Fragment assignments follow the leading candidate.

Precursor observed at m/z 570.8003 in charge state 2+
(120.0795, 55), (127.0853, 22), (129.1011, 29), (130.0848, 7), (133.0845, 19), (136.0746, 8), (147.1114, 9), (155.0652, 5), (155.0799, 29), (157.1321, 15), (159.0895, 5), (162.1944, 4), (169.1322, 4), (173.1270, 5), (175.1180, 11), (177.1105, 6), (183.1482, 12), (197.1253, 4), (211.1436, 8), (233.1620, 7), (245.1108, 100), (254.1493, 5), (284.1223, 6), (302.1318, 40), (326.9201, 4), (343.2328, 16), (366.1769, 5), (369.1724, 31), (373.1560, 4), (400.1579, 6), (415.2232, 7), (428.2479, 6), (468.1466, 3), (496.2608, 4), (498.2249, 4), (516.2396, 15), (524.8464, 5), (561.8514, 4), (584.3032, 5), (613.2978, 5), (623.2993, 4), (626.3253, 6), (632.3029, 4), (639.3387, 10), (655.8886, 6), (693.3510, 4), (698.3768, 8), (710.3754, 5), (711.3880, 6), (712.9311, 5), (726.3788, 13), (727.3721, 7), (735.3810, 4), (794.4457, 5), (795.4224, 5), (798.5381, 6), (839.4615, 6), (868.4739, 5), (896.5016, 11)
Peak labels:
y2 245.1108
y3 302.1318
y4 415.2232
b5 516.2396
b6 613.2978
b7 726.3788
b8 839.4615
b9 896.5016
y3-H2O 284.1223
b5-H2O 498.2249
internal PGV 254.1493
internal PGVD 369.1724
imm F 120.0795
First choice: FPGVDPILGPE
Match probability: 98%
Other contenders: none found
Modified residues: none; Calculated monoisotopic mass: 1139.5863 Da; Intensity explained: 45%; Measured neutral mass: 1139.586 Da; Termini: one end was not made by the enzyme; Order not shown by the fragments: F1-D5, P10-E11

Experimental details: Cleaved with trypsin. Fragmentation: HCD; instrument: Orbitrap Exploris 480.